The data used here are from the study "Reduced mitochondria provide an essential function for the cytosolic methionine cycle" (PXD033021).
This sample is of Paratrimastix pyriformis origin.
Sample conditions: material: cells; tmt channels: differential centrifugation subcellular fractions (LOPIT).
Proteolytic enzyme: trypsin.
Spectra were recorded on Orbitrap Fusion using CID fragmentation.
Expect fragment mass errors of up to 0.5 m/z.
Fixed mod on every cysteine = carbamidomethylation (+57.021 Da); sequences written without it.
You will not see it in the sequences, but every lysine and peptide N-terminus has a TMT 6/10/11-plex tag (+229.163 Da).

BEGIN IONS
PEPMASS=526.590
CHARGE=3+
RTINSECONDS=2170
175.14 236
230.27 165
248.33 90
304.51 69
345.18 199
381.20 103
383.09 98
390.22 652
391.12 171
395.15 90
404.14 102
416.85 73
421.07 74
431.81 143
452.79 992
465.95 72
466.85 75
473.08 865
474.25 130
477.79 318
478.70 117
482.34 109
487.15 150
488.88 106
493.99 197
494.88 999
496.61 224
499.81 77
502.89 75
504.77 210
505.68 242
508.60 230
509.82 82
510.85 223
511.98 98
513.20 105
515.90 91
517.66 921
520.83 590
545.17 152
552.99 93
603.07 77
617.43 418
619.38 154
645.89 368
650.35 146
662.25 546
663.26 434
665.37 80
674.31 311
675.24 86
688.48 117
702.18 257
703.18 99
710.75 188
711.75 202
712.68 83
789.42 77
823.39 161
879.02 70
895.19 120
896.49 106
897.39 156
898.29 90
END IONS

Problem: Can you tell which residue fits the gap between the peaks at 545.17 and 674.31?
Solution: The observed gap, 129.14, agrees with the residue mass of glutamate (E), 129.04.

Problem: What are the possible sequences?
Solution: RCNEDEAEGLR - 0.99

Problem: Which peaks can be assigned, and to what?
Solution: 175.14 -> y1 +R, 345.18 -> y3 +GL, 545.17 -> y5 +AE, 674.31 -> y6 +E, 452.79 -> b5^2, 517.66 -> b6^2 +E, 552.99 -> b7^2 +A, 617.43 -> b8^2 +E, 645.89 -> b9^2 +G, 702.18 -> b10^2 +L, 395.15 -> y7^2 or b4^2, 520.83 -> precursor-H2O^3, 675.24 -> y6 M+1

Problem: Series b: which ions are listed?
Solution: b5, b6, b7, b8, b9 and b10.

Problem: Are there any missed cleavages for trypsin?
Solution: 1 in total, after R1.